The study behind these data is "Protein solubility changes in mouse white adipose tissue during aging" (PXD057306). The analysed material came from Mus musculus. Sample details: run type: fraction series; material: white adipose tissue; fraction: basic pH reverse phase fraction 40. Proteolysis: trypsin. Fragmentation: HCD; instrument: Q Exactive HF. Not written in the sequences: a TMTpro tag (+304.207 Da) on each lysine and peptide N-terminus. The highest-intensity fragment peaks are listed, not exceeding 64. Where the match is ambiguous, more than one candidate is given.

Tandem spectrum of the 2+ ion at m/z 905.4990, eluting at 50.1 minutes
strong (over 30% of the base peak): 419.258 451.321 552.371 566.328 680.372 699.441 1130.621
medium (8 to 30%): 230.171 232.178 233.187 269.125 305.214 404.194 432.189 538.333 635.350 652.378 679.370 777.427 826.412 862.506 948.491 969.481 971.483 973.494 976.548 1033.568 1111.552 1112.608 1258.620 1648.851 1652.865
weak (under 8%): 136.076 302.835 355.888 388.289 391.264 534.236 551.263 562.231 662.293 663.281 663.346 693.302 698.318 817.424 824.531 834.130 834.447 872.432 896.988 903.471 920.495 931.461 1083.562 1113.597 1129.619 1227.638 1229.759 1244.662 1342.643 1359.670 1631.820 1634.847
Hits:
1) NFNPGNYFTK (99%)
Molecular formula: C72[13C]14H126N16[15N]4O22
Calculated monoisotopic mass: 1808.9707 Da
Intensity explained: 74%
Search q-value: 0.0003
Observed mass: 1808.983 Da
Residues whose order the peaks leave open: none
Assigned peaks:
136.076 → imm. Y
269.125 → internal-NPG
305.214 → cleaved tag
391.264 → a1
419.258 → b1
432.189 → internal-PGNY
451.321 → y1
538.333 → a2
552.371 → y2
566.328 → b2
652.378 → a3
663.346 → b3-17
680.372 → b3
699.441 → y3
777.427 → b4
817.424 → b5-17
834.447 → b5
862.506 → y4
896.988 → precursor-17^2+
920.495 → a6
931.461 → b6-17
948.491 → b6
976.548 → y5
1033.568 → y6
1083.562 → a7
1111.552 → b7
1112.608 → y7-18
1113.597 → y7-17
1130.621 → y7
1227.638 → y8-17
1244.662 → y8
1258.620 → b8
1342.643 → b9-17
1359.670 → b9